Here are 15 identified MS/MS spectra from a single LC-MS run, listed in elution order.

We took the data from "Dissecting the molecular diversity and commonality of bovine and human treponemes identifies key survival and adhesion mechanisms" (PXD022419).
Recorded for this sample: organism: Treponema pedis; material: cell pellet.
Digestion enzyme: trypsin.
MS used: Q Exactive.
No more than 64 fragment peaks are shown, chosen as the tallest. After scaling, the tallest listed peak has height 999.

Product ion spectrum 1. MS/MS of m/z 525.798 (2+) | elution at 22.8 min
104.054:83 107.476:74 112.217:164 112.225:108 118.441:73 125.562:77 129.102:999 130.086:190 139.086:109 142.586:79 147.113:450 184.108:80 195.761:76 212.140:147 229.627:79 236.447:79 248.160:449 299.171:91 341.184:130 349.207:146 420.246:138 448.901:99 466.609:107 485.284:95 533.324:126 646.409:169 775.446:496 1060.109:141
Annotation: 129.102 = y1-H2O, 775.446 = y7, 147.113 = y1, 248.160 = y2, 130.086 = y1-NH3, 646.409 = y6, 212.140 = b2-CH4SO, 349.207 = y3, 420.246 = y4, 533.324 = y5, 104.054 = imm(M)
Likeliest peptide: M[Oxidation]KEIIATTK, probability 0.99
Theoretical neutral mass: 1049.5791 Da
Order not fixed by the main ion series: M1-K2

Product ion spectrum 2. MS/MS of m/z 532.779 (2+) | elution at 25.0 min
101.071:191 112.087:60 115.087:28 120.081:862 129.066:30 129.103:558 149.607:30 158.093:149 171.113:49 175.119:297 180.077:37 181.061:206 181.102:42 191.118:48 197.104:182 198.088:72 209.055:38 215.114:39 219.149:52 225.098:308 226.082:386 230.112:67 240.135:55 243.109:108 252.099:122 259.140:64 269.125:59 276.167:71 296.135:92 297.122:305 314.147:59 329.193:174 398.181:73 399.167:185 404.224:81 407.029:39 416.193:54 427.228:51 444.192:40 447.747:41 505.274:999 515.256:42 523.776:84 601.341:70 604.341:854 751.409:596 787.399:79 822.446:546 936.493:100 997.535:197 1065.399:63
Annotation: 505.274 = y4, 120.081 = imm(F), 604.341 = y5, 751.409 = y6, 822.446 = y7, 226.082 = b2-NH3, 225.098 = b2-H2O, 297.122 = b3-NH3, 175.119 = y1, 101.071 = a1, 158.093 = y1-NH3, 243.109 = b2, 936.493 = y8, 296.135 = b3-H2O, 523.776 = p-H2O²⁺, 404.224 = y3, 276.167 = y2, 230.112 = internal TQ, 259.140 = y2-NH3, 112.087 = imm(R-NH3), 314.147 = b3, 444.192 = b4-NH3, 215.114 = a2
Likeliest peptide: QNAFVTQTR, probability 0.99
Theoretical neutral mass: 1063.5411 Da
Order not fixed by the main ion series: none

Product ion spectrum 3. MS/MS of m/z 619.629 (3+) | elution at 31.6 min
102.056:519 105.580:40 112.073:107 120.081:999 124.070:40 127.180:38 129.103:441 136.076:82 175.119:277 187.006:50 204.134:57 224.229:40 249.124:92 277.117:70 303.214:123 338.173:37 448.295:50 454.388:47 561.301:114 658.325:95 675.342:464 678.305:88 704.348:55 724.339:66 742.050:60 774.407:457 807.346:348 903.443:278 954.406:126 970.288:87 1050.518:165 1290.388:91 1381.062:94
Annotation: 120.081 = imm(F), 102.056 = imm(E), 675.342 = y5, 774.407 = y6, 807.346 = b7, 903.443 = y7, 175.119 = y1, 1050.518 = y8, 954.406 = b8, 303.214 = y2, 561.301 = y4, 658.325 = y5-NH3, 249.124 = internal EF-CO, 678.305 = b6, 277.117 = internal EF, 338.173 = y5²⁺
Likeliest peptide: KSGEEFEFEVNEEKR, probability 0.99
Theoretical neutral mass: 1855.8588 Da
Order not fixed by the main ion series: K1-F6

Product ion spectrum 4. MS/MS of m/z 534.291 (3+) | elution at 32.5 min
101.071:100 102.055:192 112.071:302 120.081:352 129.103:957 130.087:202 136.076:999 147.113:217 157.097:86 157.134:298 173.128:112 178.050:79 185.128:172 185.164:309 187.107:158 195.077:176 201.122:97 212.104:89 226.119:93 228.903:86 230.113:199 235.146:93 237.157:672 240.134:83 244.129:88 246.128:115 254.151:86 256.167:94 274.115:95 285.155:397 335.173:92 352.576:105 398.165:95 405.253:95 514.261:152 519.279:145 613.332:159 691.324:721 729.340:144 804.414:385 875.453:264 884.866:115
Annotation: 129.103 = y1-H2O, 691.324 = y6, 285.155 = internal QGV, 804.414 = y7, 875.453 = y8, 147.113 = y1, 130.087 = y1-NH3, 230.113 = b2, 102.055 = imm(E), 613.332 = b6, 514.261 = b5, 519.279 = y4, 101.071 = imm(Q), 398.165 = b4-NH3, 256.167 = internal GVV, 212.104 = b2-H2O
Likeliest peptide: TQQGVVIAIGDDKEK, probability 0.99
Theoretical neutral mass: 1599.8468 Da
Order not fixed by the main ion series: T1-Q2, Q3-V5, G10-D11, D12-E14

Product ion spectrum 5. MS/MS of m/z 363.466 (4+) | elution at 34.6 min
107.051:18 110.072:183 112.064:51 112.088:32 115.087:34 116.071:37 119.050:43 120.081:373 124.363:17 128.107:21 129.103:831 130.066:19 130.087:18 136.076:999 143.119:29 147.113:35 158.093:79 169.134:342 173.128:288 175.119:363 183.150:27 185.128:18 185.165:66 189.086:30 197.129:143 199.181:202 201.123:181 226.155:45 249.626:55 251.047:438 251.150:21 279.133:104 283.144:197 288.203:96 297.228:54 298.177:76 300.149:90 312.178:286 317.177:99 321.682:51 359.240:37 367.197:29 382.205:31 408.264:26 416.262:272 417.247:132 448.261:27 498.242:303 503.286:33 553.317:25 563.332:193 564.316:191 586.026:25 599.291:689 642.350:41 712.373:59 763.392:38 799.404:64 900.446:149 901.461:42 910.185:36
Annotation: 599.291 = y5, 175.119 = y1, 169.134 = b3-H2O²⁺, 498.242 = y4, 312.178 = y2, 199.181 = a2, 110.072 = imm(H), 900.446 = y8, 300.149 = y5²⁺, 158.093 = y1-NH3, 298.177 = internal PVT, 799.404 = y7, 712.373 = y6, 249.626 = y4²⁺, 112.088 = imm(R-NH3)
Likeliest peptide: LIKPVTSITGEHR, probability 0.99
Theoretical neutral mass: 1449.8304 Da
Order not fixed by the main ion series: L1-V5, G10-E11

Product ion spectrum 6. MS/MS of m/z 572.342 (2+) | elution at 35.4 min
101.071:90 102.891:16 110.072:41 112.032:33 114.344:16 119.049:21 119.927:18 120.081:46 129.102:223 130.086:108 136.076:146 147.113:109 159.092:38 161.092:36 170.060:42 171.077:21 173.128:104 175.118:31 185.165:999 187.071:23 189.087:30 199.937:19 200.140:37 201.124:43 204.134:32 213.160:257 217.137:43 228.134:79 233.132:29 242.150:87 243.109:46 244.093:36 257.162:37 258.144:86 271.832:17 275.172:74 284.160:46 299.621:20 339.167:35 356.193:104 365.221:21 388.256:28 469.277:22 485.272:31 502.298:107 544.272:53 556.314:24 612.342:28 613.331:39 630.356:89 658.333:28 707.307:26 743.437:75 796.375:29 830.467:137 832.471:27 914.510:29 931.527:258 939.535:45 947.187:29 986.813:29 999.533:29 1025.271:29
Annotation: 185.165 = a2, 931.527 = y8, 213.160 = b2, 129.102 = y1-H2O, 830.467 = y7, 147.113 = y1, 130.086 = y1-NH3, 502.298 = y4, 356.193 = internal LQN, 173.128 = internal VT-CO, 101.071 = imm(Q), 630.356 = y5, 242.150 = internal LQ, 258.144 = y2-NH3, 228.134 = internal NL, 743.437 = y6, 275.172 = y2, 243.109 = internal QN, 201.124 = internal VT, 613.331 = y5-NH3, 200.140 = internal NL-CO, 257.162 = y2-H2O, 161.092 = internal TS-CO, 485.272 = y4-NH3, 189.087 = internal TS, 914.510 = y8-NH3, 388.256 = y3, 469.277 = internal LQNL, 171.077 = internal TS-H2O
Likeliest peptide: LVTSLQNLQK, probability 0.99
Theoretical neutral mass: 1142.6659 Da
Order not fixed by the main ion series: L1-V2

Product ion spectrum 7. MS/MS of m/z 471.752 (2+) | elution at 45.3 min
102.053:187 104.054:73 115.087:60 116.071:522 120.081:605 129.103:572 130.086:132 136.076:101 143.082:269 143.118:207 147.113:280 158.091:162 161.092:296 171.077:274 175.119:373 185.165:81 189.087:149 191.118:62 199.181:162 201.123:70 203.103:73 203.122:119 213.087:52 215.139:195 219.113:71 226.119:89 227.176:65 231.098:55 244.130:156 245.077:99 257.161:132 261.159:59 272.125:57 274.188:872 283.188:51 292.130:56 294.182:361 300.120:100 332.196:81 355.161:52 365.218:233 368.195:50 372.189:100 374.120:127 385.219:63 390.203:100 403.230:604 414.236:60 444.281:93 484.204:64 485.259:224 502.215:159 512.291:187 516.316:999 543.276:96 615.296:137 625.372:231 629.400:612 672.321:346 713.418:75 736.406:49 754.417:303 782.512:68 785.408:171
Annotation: 120.081 = imm(F), 129.103 = y1-H2O, 294.182 = y2, 754.417 = y6, 161.092 = a2, 147.113 = y1, 171.077 = b2-H2O, 365.218 = y3, 625.372 = y5, 512.291 = y4, 189.087 = b2, 130.086 = y1-NH3, 390.203 = internal ELF, 300.120 = b3-H2O, 332.196 = internal LFA, 736.406 = y6-H2O
Likeliest peptide: STELFAFK, probability 0.99
Theoretical neutral mass: 941.4858 Da
Order not fixed by the main ion series: S1-T2
Probably co-isolated: GIKDEEILIEVR (3+, m/z 471.94): 175.119 = y1, 274.188 = y2, 403.230 = y3, 414.236 = b4, 516.316 = y4, 543.276 = b5, 629.400 = y5, 672.321 = b6, 785.408 = b7

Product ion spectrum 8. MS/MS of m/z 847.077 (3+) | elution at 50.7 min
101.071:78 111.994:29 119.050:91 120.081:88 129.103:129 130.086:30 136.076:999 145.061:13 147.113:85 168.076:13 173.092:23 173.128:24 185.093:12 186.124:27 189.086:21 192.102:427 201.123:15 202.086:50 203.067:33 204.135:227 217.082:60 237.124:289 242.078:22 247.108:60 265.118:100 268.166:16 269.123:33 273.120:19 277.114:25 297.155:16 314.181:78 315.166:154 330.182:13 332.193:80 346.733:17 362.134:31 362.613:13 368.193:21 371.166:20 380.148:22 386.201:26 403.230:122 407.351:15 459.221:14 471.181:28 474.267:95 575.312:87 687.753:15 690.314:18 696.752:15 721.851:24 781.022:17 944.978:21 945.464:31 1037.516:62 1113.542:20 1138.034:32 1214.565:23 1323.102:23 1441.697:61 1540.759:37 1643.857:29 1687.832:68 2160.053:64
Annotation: 136.076 = imm(Y), 237.124 = a2, 204.135 = y2, 315.166 = y3-NH3, 129.103 = y1-H2O, 403.230 = y4, 265.118 = b2, 474.267 = y5, 120.081 = imm(F), 575.312 = y6, 147.113 = y1, 332.193 = y3, 314.181 = y3-H2O, 101.071 = imm(Q), 1687.832 = y15, 2160.053 = y20, 1441.697 = y13, 247.108 = b2-H2O, 217.082 = internal TD, 1540.759 = y14, 203.067 = internal DS, 1138.034 = y21²⁺, 362.134 = b3-H2O, 130.086 = y1-NH3, 186.124 = y2-H2O, 386.201 = y4-NH3, 173.128 = internal TV-CO, 173.092 = internal TA, 380.148 = b3, 189.086 = internal TD-CO, 1113.542 = y10, 273.120 = internal SGQ, 201.123 = internal TV, 145.061 = internal SG
Likeliest peptide: YTDSGQTVFVGDRDFYLTAAQGK, probability 0.99
Theoretical neutral mass: 2538.2027 Da
Order not fixed by the main ion series: Y1-T2, S4-V8, G11-R13, D14-L17

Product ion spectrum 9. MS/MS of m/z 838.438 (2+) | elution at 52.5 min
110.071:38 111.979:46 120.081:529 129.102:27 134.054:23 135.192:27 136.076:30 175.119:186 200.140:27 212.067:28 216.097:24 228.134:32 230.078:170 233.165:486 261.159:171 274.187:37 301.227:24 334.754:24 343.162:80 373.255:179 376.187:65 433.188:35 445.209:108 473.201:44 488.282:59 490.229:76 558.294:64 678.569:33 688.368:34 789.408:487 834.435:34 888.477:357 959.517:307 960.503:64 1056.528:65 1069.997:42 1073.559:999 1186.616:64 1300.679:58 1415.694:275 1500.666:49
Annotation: 1073.559 = y10, 120.081 = imm(F), 789.408 = y7, 233.165 = a2, 888.477 = y8, 959.517 = y9, 175.119 = y1, 373.255 = y3, 261.159 = b2, 230.078 = internal DN, 343.162 = internal IDN, 490.229 = b4, 376.187 = b3, 1056.528 = y10-NH3, 488.282 = y4, 1300.679 = y12, 473.201 = b4-NH3, 274.187 = y2, 688.368 = y6, 228.134 = internal NI, 200.140 = internal NI-CO
Likeliest peptide: FIDNINAVTAEDVVR, probability 0.99
Theoretical neutral mass: 1674.8577 Da
Order not fixed by the main ion series: F1-I2, A10-E11

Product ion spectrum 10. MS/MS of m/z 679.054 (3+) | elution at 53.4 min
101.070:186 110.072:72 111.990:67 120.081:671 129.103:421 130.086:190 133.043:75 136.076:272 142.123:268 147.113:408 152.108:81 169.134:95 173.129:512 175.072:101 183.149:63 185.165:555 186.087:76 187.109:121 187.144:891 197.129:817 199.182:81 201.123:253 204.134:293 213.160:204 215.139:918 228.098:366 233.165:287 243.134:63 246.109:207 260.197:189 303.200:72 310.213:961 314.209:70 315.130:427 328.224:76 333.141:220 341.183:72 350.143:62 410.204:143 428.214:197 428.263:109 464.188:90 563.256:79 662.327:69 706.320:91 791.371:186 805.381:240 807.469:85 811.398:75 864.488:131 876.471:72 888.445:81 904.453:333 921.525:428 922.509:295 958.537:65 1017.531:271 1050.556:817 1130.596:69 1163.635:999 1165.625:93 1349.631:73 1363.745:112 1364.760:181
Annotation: 1163.635 = y11, 310.213 = b3-H2O, 215.139 = b2, 187.144 = a2, 1050.556 = y10, 197.129 = b2-H2O, 185.165 = internal LV-CO, 173.129 = internal SI-CO, 921.525 = y9, 129.103 = y1-H2O, 147.113 = y1, 228.098 = internal SSA-H2O, 201.123 = internal SI, 333.141 = internal SSAS, 246.109 = internal SSA, 213.160 = internal LV, 130.086 = y1-NH3, 260.197 = y2, 864.488 = y8, 187.109 = internal VS, 1363.745 = y13, 175.072 = internal SS, 807.469 = y7, 328.224 = b3, 110.072 = imm(H), 314.209 = internal TLV, 243.134 = internal IE, 350.143 = internal PHD
Likeliest peptide: LTLVSSASIIEGGPHDVVLK, probability 0.99
Theoretical neutral mass: 2034.1361 Da
Order not fixed by the main ion series: L1-T2, V4-A7, S8-I9, P14-V18

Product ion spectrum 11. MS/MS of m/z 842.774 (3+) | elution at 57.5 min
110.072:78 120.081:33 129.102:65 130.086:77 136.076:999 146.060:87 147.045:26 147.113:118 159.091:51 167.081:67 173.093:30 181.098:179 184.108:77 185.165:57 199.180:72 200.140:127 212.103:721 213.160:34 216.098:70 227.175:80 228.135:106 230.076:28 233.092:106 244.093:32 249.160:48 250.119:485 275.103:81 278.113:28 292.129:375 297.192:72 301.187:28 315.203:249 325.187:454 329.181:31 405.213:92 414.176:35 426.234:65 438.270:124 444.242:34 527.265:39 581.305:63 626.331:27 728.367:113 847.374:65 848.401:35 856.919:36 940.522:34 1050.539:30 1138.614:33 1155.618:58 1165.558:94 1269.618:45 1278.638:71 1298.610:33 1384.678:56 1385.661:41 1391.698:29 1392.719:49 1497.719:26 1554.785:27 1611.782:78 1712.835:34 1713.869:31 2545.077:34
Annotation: 136.076 = imm(Y), 250.119 = a2, 325.187 = internal PNI, 315.203 = y3, 200.140 = y2-H2O, 438.270 = internal PNIL, 147.113 = y1, 728.367 = y6, 228.135 = internal GGI, 110.072 = imm(H), 1611.782 = y15, 130.086 = y1-NH3, 297.192 = y3-H2O, 216.098 = internal TGG, 129.102 = y1-H2O, 426.234 = y4-H2O, 581.305 = y5, 1155.618 = y10, 1384.678 = y12, 856.919 = y16²⁺, 414.176 = internal FHE, 444.242 = y4, 940.522 = y8, 1712.835 = y16, 120.081 = imm(F), 329.181 = internal TGGI, 278.113 = b2, 1554.785 = y14
Likeliest peptide: NYPNILVTGGINDSQVLFHEPAK, probability 0.99
Theoretical neutral mass: 2525.2914 Da
Order not fixed by the main ion series: N1-Y2, P3-V7, G10-I11, N12-D13, S14-Q15, V16-L17, P21-A22

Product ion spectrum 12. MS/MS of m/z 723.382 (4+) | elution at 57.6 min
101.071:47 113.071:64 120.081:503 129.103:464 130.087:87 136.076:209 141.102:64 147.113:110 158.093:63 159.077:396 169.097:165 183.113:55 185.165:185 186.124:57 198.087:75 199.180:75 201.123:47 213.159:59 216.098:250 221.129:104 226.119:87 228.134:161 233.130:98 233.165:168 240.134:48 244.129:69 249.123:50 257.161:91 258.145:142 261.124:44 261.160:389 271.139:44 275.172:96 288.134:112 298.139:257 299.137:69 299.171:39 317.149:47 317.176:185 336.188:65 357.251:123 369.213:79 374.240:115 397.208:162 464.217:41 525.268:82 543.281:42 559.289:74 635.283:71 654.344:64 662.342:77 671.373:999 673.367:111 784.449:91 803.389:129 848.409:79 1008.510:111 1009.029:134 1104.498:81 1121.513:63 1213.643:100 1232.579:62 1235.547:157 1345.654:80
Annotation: 671.373 = y6, 120.081 = imm(F), 129.103 = y1-H2O, 159.077 = b2, 261.160 = internal FL, 298.139 = internal PAE, 216.098 = b3, 136.076 = imm(Y), 233.165 = internal FL-CO, 169.097 = internal AP, 397.208 = internal PAEV, 228.134 = internal LN, 258.145 = y2-NH3, 374.240 = y3, 1008.510 = y17²⁺, 147.113 = y1, 221.129 = internal TF-CO, 1213.643 = y10, 233.130 = internal PY-CO, 275.172 = y2, 784.449 = y7, 257.161 = y2-H2O, 130.087 = y1-NH3, 525.268 = internal PAEVQ, 198.087 = b3-H2O, 559.289 = b6-H2O, 244.129 = internal KD, 299.137 = b4-H2O, 336.188 = y6²⁺, 141.102 = internal AP-CO, 654.344 = y6-NH3, 186.124 = internal GK, 249.123 = internal TF, 101.071 = imm(Q), 317.149 = b4, 261.124 = internal PY, 464.217 = b5, 299.171 = internal LNA
Likeliest peptide: TGGTFLLNAPYGKDEIWDKIPAEVQK, probability 0.90
Theoretical neutral mass: 2889.4913 Da
Order not fixed by the main ion series: T1-G2, L6-A9, P10-I16, W17-K19, P21-E23

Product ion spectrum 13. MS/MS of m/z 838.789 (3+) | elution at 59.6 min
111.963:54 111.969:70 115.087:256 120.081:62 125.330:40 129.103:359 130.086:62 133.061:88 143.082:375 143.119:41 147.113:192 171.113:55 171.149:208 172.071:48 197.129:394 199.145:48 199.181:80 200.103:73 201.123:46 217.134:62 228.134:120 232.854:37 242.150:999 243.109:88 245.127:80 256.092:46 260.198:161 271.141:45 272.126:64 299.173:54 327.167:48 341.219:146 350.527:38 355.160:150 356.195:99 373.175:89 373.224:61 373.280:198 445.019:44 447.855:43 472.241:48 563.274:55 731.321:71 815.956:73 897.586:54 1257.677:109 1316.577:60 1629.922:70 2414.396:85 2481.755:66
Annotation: 242.150 = b3, 143.082 = b2, 129.103 = y1-H2O, 115.087 = a2, 171.149 = internal VV-CO, 373.280 = y3, 147.113 = y1, 260.198 = y2, 341.219 = b4, 228.134 = internal IN, 1257.677 = p²⁺, 373.175 = internal VGDT, 245.127 = internal PF, 1629.922 = y15, 272.126 = internal VGD, 120.081 = imm(F), 217.134 = internal PF-CO, 130.086 = y1-NH3, 373.224 = internal PFK, 171.113 = internal AV, 897.586 = y8, 199.145 = internal VV, 201.123 = internal TV, 143.119 = internal AV-CO
Likeliest peptide: AAVVGDTVGDPFKDTSGPSINILIK, probability 0.90
Theoretical neutral mass: 2513.3377 Da
Order not fixed by the main ion series: G5-D10, P11-G17, P18-I22

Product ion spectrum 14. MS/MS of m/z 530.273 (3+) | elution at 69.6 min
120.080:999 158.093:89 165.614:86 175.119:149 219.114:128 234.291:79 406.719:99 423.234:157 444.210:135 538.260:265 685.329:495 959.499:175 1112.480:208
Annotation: 120.080 = imm(F), 685.329 = y5, 538.260 = y4, 423.234 = y3, 175.119 = y1, 219.114 = b2, 158.093 = y1-NH3
Likeliest peptide: FAVVDTSAIFDTFR, probability 0.90
Theoretical neutral mass: 1587.7933 Da
Order not fixed by the main ion series: F1-A2, V3-I9, T12-F13

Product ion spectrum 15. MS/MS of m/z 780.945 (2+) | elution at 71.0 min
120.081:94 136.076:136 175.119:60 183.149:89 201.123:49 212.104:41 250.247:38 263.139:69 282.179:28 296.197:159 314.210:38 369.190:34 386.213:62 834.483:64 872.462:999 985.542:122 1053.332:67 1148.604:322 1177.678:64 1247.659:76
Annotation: 872.462 = y7, 1148.604 = y9, 296.197 = b3-H2O, 136.076 = imm(Y), 985.542 = y8, 120.081 = imm(F), 1247.659 = y10, 263.139 = internal VY, 386.213 = y3, 175.119 = y1, 201.123 = b2, 212.104 = internal PN, 314.210 = b3, 369.190 = y3-NH3
Likeliest peptide: LSLVYLPIFEPNR, probability 0.99
Theoretical neutral mass: 1559.8712 Da
Order not fixed by the main ion series: L1-S2, P7-E10, P11-N12